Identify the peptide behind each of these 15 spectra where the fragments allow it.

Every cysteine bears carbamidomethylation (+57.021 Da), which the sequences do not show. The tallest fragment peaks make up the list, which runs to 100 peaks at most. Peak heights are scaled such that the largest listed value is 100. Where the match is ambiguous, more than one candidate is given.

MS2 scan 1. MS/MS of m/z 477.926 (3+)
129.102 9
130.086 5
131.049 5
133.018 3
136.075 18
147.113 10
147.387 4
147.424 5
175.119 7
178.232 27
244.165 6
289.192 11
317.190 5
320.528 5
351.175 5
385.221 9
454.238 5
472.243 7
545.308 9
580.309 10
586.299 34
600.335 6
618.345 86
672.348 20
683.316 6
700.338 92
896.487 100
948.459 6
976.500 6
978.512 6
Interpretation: RDLSNNLPSSSLK picked at isotope +1 50%; else RDLSNNLPSSSIK picked at isotope +1 50%
The sequence fits with Ile and with Leu.
Ion assignments (top candidate):
y1-H2O	129.102
y1-NH3	130.086
y1	147.113
b3	385.221
b4-H2O	454.238
b4	472.243
y11++	580.309
b5	586.299
y6-H2O	600.335
y6	618.345
a6	672.348
b6-NH3	683.316
b6	700.338

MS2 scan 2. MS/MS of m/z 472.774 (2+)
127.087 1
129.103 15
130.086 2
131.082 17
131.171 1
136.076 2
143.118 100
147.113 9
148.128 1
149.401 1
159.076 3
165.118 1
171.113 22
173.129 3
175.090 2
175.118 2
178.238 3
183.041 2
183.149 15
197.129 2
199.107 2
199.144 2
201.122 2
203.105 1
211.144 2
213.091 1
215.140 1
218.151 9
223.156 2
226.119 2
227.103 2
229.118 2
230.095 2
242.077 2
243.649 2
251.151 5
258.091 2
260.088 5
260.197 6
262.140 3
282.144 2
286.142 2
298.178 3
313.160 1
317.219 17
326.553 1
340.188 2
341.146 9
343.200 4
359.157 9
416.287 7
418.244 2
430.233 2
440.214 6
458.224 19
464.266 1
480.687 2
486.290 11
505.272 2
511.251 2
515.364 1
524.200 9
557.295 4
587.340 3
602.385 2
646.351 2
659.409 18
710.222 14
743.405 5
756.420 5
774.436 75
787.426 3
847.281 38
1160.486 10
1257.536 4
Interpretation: GIDGSVVVAK 99%
Ion assignments:
y1-H2O	129.103
y1-NH3	130.086
a2	143.118
y1	147.113
b2	171.113
internal VV	199.144
y2-NH3	201.122
y2	218.151
internal ID	229.118
internal DGS-H2O	242.077
internal DGS	260.088
b3	286.142
y3	317.219
internal GSVV	343.200
internal DGSV	359.157
y4	416.287
precursor-NH3++	464.266
b6-H2O	511.251
y6	602.385
y7	659.409
y8-H2O	756.420
y8	774.436

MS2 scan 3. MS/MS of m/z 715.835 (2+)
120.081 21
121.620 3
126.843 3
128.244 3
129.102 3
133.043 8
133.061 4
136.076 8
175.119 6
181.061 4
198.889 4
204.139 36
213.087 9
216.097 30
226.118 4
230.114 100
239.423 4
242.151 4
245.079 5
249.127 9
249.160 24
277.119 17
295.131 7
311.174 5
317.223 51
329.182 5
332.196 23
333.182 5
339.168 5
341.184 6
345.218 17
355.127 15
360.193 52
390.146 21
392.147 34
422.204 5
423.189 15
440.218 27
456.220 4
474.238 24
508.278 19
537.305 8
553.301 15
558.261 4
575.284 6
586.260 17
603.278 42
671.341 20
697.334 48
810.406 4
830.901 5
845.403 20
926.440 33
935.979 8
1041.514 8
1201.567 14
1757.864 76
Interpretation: FEDLPKDPVCPN 99%
Ion assignments:
imm(F)	120.081
imm(C(cam))	133.043
y1	133.061
y2-NH3	213.087
y2	230.114
a2	249.127
b2	277.119
internal PKD	341.184
y3	390.146
b3	392.147
internal PKDPV	537.305
y5	586.260
internal PKDPVC	697.334
b7	845.403
y8	926.440
b9	1041.514
b10	1201.567

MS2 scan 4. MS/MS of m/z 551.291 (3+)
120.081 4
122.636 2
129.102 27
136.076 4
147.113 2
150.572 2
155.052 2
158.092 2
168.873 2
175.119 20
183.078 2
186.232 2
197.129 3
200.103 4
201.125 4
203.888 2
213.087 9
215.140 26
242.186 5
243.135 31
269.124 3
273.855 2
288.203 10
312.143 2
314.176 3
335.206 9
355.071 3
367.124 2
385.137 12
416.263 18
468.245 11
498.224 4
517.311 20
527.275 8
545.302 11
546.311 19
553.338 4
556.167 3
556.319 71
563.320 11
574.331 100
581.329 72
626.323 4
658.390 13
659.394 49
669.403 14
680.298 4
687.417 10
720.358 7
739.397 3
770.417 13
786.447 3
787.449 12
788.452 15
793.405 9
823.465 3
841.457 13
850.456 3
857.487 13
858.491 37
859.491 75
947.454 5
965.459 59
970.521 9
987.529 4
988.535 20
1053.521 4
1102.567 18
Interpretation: EDLKIPDGD[Dehydrated]LGTQLR 75%
Ion assignments:
y1-NH3	158.092
y1	175.119
internal PD	213.087
internal LK	242.186
y2	288.203
y6-H2O++	335.206
internal PDGD[Dehydrated]	367.124
y3	416.263
b4-H2O	468.245
y4	517.311
y10++	527.275
y5-H2O	556.319
y5	574.331
b5-H2O	581.329
y6-H2O	669.403
y6	687.417
b7-H2O	793.405
y8	841.457
b9-H2O	947.454
b9	965.459

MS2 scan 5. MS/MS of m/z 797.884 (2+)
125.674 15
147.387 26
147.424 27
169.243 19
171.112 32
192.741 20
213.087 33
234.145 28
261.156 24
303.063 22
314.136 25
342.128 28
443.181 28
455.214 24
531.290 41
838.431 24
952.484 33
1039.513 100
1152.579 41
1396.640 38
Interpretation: TPDELSNTTSW[Oxidation]LSK 70%
Ion assignments:
a2	171.112
internal PD	213.087
y2	234.145
b3	314.136
internal PDE	342.128
b4	443.181
internal PDEL	455.214
y4-H2O	531.290
y7	838.431
y8	952.484
y9	1039.513
y10	1152.579
y12	1396.640

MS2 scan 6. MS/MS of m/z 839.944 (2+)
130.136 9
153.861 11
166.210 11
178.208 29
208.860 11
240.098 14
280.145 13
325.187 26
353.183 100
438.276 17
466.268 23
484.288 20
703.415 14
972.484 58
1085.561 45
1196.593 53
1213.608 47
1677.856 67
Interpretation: [Glu->pyro-Glu]-EQLIQIDELMHSIK 40%
Ion assignments:
b2	240.098
a3	325.187
b3	353.183
b4	466.268
y4	484.288
y8	972.484
y9	1085.561
y10-NH3	1196.593
y10	1213.608

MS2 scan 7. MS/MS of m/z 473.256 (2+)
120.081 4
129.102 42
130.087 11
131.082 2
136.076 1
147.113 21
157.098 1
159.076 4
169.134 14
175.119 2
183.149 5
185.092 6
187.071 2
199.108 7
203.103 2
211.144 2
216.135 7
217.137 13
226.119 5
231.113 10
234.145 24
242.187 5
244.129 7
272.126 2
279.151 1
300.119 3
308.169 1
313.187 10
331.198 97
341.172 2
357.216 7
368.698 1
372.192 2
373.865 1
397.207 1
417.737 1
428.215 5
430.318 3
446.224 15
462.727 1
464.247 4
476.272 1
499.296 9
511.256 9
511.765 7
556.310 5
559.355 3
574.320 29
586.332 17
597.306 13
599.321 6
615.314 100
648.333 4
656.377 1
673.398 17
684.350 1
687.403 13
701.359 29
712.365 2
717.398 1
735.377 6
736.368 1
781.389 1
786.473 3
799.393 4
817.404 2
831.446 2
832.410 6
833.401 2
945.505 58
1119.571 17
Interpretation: [Glu->pyro-Glu]-EFIKDPSK 90%
Ion assignments:
imm(F)	120.081
y1-H2O	129.102
y1-NH3	130.087
y1	147.113
internal PS-CO	157.098
internal PS	185.092
y2-H2O	216.135
a2	231.113
y2	234.145
internal IK	242.187
internal KD	244.129
y5-NH3++	279.151
internal DPS	300.119
y3-H2O	313.187
y3	331.198
internal IKD	357.216
b3	372.192
y7++	417.737
y4-H2O	428.215
y4	446.224
precursor-H2O++	464.247
y5-H2O	556.310
y5	574.320
b5-H2O	597.306
b5	615.314
y6	687.403
b6	712.365
b7-H2O	781.389
b7	799.393
precursor	945.505

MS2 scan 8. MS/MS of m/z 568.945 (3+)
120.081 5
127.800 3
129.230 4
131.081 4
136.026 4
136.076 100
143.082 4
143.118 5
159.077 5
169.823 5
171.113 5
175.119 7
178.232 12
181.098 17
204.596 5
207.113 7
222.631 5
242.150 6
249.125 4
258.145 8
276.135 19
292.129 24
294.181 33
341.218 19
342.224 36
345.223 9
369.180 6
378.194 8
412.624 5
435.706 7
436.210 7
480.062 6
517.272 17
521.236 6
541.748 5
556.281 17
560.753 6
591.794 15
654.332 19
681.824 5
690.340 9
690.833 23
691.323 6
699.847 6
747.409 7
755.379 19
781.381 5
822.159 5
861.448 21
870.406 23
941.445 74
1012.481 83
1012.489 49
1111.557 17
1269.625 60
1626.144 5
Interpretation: AAYQSAVAADTHGDGLR picked at isotope +2 99%
Ion assignments:
internal SA-CO	131.081
imm(Y)	136.076
b2	143.082
internal AV-CO	143.118
internal SA	159.077
internal AV	171.113
y1	175.119
internal AVA	242.150
internal SAV	258.145
internal YQ	292.129
y3	345.223
y7++	378.194
y8++	435.706
y8++ 13C	436.210
y5	517.272
b5	521.236
y11++	556.281
y12++	591.794
y6	654.332
y14-H2O++	690.340
y14-NH3++	690.833
y7	755.379
y8	870.406
y9	941.445
y10	1012.481
y11	1111.557
y13	1269.625

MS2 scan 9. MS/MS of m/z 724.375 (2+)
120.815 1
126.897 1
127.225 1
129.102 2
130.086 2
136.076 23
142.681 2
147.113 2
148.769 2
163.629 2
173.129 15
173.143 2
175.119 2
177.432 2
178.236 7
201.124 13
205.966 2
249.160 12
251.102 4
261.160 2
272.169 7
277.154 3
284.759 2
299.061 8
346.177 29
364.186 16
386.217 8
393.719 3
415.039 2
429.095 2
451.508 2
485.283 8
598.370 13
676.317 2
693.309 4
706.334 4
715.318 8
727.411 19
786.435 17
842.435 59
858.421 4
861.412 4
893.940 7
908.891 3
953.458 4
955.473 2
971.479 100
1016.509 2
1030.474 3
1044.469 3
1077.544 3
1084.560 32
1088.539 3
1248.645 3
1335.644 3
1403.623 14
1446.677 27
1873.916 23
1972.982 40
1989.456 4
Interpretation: LSYIEN[Deamidated]EIVNPR 99%
Ion assignments:
imm(Y)	136.076
a2	173.129
y1	175.119
b2	201.124
internal YI-CO	249.160
internal SY	251.102
y2	272.169
internal YI	277.154
b3-H2O	346.177
b3	364.186
y3	386.217
y4	485.283
y5	598.370
y6	727.411
y7	842.435
y8-H2O	953.458
y8	971.479
y9	1084.560

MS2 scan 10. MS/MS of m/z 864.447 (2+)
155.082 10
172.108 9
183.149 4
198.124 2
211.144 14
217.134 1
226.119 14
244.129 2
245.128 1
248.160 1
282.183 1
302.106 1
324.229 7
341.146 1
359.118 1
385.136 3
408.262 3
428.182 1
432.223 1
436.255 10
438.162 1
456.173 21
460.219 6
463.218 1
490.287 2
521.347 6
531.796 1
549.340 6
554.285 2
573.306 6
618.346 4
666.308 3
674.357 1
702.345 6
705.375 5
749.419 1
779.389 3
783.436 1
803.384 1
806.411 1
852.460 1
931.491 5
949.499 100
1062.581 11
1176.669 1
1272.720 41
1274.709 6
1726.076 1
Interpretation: N[Deamidated]DPGAPLIPFSGALETK 98%
Ion assignments:
internal PG	155.082
internal PL-CO	183.149
internal PL	211.144
internal PF-CO	217.134
internal PGA	226.119
internal PF	245.128
y2	248.160
internal APL	282.183
internal PLI	324.229
internal DPGA	341.146
b4	385.136
internal PGAPL	436.255
b5-H2O	438.162
b5	456.173
internal PFSGA	460.219
y4	490.287
y10++	531.796
internal PGAPLI	549.340
internal PFSGAL	573.306
y6	618.346
b7	666.308
y7	705.375
y15++	749.419
b8	779.389
y9-H2O	931.491
y9	949.499
y10	1062.581
y12	1272.720

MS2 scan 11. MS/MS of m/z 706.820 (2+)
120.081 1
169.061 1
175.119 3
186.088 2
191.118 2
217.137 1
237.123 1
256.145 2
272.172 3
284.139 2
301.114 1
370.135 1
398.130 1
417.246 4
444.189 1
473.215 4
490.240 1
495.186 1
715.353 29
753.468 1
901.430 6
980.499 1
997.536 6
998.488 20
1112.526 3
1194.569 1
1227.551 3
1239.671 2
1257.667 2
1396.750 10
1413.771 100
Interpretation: GQDNPWPQW[Dioxidation]PR 90%
Ion assignments:
b2-NH3	169.061
y1	175.119
b2	186.088
y2	272.172
b3	301.114
b4-NH3	398.130
internal PQW[Dioxidation]	444.189
y3-NH3	473.215
y3	490.240
b5-NH3	495.186
y5	715.353
y6	901.430
y7	998.488
y8	1112.526
y9	1227.551

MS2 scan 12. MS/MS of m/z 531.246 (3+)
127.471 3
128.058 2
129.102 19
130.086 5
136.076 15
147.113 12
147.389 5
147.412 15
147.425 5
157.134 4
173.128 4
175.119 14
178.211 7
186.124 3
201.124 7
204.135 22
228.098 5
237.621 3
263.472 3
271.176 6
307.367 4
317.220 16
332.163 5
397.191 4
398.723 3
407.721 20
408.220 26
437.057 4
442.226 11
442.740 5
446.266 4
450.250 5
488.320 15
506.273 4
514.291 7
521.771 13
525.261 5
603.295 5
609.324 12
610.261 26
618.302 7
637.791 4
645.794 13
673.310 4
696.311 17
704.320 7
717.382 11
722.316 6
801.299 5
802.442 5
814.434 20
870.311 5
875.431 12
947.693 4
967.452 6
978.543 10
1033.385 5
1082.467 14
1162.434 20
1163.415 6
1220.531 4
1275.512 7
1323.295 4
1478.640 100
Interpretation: ISTAHDQN[Deamidated]DYEIGK 75%; else ISTAHDQ[Deamidated]NDYEIGK 20%
Same sequence; the site is what is uncertain.
Ion assignments (top candidate):
y1-H2O	129.102
y1-NH3	130.086
imm(Y)	136.076
y1	147.113
a2	173.128
y2-H2O	186.124
b2	201.124
y2	204.135
y3	317.220
y4	446.266
y5	609.324
y10++	610.261
y11++	645.794
y12++	696.311
y8	967.452
y9	1082.467
b11	1275.512
y13	1478.640

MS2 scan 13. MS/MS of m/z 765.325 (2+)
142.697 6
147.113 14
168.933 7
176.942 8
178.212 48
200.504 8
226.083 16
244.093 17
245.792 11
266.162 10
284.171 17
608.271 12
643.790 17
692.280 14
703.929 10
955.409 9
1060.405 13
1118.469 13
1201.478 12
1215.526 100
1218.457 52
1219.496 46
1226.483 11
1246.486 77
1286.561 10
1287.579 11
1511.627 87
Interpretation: ENAPYGEYGGWHK, carrying a sodium ion in place of a proton (+21.982 Da) at an undetermined site 90%
Ion assignments:
y1	147.113
b2-H2O	226.083
b2	244.093
y2-H2O	266.162
y2	284.171
y10++	608.271
y11++	643.790
b12++	692.280
y8	955.409
b10	1060.405
y9	1118.469
y10	1215.526
b11	1246.486
y11	1286.561

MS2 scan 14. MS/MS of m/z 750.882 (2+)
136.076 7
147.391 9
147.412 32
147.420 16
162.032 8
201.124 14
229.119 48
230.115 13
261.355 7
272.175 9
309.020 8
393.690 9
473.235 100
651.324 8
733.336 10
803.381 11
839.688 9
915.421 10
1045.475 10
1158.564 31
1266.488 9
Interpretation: DLILNQGCIPNDK picked at isotope +1 90%
Ion assignments:
a2	201.124
b2	229.119
y4	473.235
y7	803.381
y9	1045.475
y10	1158.564

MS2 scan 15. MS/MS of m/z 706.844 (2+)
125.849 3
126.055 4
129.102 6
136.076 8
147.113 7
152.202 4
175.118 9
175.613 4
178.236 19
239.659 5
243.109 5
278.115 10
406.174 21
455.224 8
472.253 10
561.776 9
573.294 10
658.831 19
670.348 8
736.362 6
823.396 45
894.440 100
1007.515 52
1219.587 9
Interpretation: YNQIASYTPAER 99%
Ion assignments:
imm(Y)	136.076
y1	175.118
internal NQ	243.109
b2	278.115
b3	406.174
y4-NH3	455.224
y4	472.253
y5	573.294
y6	736.362
y7	823.396
y8	894.440
y9	1007.515

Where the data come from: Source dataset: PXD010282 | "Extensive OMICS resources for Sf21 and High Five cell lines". The study covers Spodoptera frugiperda and Trichoplusia ni. The peptides come from proteins digested with trypsin. Peaks come from MaxQuant's processed lists, in which most multiply charged fragments are given as 1+.